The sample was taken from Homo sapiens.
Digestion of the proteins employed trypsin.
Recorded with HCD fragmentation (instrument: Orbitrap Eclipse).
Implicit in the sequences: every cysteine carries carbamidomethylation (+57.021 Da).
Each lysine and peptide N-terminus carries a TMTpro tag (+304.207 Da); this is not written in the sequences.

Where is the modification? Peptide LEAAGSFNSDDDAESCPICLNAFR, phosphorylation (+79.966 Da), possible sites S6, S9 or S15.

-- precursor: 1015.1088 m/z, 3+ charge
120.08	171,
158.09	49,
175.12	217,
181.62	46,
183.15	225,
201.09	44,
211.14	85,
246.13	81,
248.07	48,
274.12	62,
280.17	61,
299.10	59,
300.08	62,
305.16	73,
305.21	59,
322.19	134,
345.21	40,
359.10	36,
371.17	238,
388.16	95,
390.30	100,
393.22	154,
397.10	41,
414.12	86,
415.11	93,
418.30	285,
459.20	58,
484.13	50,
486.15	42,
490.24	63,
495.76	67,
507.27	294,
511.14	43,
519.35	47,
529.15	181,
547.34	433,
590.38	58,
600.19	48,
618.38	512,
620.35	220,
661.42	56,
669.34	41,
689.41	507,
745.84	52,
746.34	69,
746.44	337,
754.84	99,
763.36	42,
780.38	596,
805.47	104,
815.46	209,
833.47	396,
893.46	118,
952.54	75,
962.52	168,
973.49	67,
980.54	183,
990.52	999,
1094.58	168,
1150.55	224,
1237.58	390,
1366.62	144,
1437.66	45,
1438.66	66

The modification is assigned to S9: LEAAGSFNS(+79.97)DDDAESCPICLNAFR. The observation of b6 at 833.47, b7 at 980.54 and b8 at 1094.58 is consistent with S9 and inconsistent with S6. It is S9, and not S15, that fits y10 at 1237.58, y11 at 1366.62 and y12 at 1437.66.

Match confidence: 99%
Peak assignments:
120.08	imm F
158.09	y1-NH3
175.12	y1
183.15	internal PI-CO
201.09	internal EA
211.14	internal PI
246.13	internal IC-CO
248.07	internal SC
274.12	internal IC
305.16	y2-NH3
305.21	whole tag
322.19	y2
371.17	internal CPI
388.16	internal CLN
390.30	a1
393.22	y3
418.30	b1
459.20	internal CLNA
490.24	y4-NH3
495.76	y8²⁺
507.27	y4
519.35	a2
547.34	b2
590.38	a3
618.38	b3
620.35	y5
661.42	a4
669.34	internal PICLNA
689.41	b4
746.44	b5
763.36	y6-NH3
780.38	y6
805.47	a6
815.46	b6-H2O
833.47	b6
893.46	y7
952.54	a7
962.52	b7-H2O
973.49	y8-NH3
980.54	b7
990.52	y8
1094.58	b8
1150.55	y9
1237.58	y10
1366.62	y11
1437.66	y12
1438.66	y12 M+1